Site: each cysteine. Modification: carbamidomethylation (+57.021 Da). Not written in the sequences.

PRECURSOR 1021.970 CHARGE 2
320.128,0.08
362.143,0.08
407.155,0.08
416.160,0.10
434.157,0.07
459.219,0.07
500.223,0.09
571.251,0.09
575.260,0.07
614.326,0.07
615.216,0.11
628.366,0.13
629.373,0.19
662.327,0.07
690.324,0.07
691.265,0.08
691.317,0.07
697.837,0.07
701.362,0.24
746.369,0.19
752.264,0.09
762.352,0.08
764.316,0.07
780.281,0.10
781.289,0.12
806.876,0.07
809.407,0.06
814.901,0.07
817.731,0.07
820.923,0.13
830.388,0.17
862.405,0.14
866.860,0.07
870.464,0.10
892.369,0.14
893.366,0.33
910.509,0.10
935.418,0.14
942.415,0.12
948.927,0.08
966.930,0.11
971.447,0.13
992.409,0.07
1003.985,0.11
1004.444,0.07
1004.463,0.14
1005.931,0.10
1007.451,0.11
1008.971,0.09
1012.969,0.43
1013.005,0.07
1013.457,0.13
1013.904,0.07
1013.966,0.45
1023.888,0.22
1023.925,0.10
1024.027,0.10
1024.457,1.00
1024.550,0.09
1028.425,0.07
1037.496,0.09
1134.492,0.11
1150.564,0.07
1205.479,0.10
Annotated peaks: b3 (320.128) | internal YNE (407.155) | y5-H2O (614.326) | y6 (746.369) | b6 (780.281) | y13++ (862.405) | b14++ (892.369) | b7 (893.366) | b15++ (948.927) | precursor-H2O++ (1012.969) | precursor-NH3++ (1013.457) | y8 (1037.496) | b9 (1134.492) | y9 (1150.564)
Candidate peptides:
1. MSTYCHILQYNENEIK, almost certain, 99%
Modifications: only the fixed ones
Molecular formula: C88H135N23O29S2
Monoisotopic mass: 2041.9237 Da
Intensity explained: 25%
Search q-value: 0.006

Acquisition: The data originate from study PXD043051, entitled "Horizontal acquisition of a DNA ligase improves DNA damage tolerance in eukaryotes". Species: Adineta vaga. The sample: material: whole animal soluble protein extract. For digestion, trypsin was used. MS/MS acquired on timsTOF Pro.